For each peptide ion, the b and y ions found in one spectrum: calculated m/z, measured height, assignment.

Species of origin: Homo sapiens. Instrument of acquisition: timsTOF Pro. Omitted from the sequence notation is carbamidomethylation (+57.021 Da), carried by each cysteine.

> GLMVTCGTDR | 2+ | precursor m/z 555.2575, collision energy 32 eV
x=302.153 y=342 b3
x=502.269 y=383 b5
x=608.246 y=877 y5
x=709.293 y=999 y6
x=719.321 y=489 b7
x=808.362 y=693 y7
x=939.402 y=228 y8

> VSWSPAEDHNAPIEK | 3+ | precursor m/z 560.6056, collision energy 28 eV
x=486.292 y=387 y4
x=526.754 y=999 y9++
x=557.329 y=643 y5
x=562.273 y=456 y10++
x=610.799 y=643 y11++
x=654.315 y=506 y12++
x=671.372 y=512 y6
x=747.355 y=699 y13++
x=790.871 y=724 y14++
x=808.431 y=743 y7
x=923.458 y=275 y8
x=1052.501 y=656 y9
x=1220.591 y=400 y11
x=1307.623 y=331 y12

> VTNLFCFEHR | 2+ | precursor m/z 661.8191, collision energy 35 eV
x=312.178 y=652 y2
x=428.250 y=484 b4
x=441.220 y=304 y3
x=588.289 y=614 y4
x=748.320 y=999 y5
x=895.388 y=348 y6
x=1008.472 y=484 y7
x=1011.460 y=341 b8
x=1122.515 y=397 y8